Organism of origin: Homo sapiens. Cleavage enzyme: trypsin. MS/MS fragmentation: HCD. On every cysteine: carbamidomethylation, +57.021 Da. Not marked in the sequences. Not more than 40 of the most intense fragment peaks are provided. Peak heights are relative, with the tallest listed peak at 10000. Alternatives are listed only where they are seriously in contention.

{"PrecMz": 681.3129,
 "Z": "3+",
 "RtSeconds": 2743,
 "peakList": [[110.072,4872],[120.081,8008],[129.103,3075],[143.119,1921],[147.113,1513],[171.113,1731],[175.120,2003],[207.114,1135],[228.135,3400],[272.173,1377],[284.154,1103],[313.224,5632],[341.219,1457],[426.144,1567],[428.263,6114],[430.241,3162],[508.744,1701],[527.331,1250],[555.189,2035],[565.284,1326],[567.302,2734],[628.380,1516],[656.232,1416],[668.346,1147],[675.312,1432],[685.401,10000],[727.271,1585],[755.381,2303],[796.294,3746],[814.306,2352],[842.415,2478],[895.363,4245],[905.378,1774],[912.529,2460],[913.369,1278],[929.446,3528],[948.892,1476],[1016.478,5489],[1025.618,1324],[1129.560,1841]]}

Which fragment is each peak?
y1 +R at 175.120 | y2 +P at 272.173 | y4 +SA at 430.241 | y5 +H at 567.302 | y5^2 at 284.154 | y6 +T at 668.346 | y7 +S at 755.381 | y8 +S at 842.415 | y9 +S at 929.446 | y10 +S at 1016.478 | y10^2 at 508.744 | y11 +L at 1129.560 | y11^2 at 565.284 | b3 +(+42.01)-MDH at 426.144 | b4 +E at 555.189 | b5 +T at 656.232 | b6 +A at 727.271 | b7 +S at 814.306 | b8 +V at 913.369 | y4-NH3^2 at 207.114 | b7-H2O at 796.294 | b8-H2O at 895.363 | parent-H2O^3 at 675.312 | imm(H) at 110.072

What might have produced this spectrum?
* (+42.01)-MDHETASVLSSSSTHSAPR - 99%

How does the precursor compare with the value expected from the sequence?
The calculated m/z equals 681.3130; accordingly, the error equals -0.1 ppm.

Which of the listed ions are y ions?
y1, y2, y4, y5, y6, y7, y8, y9, y10 and y11.

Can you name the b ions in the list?
b3, b4, b5, b6, b7 and b8.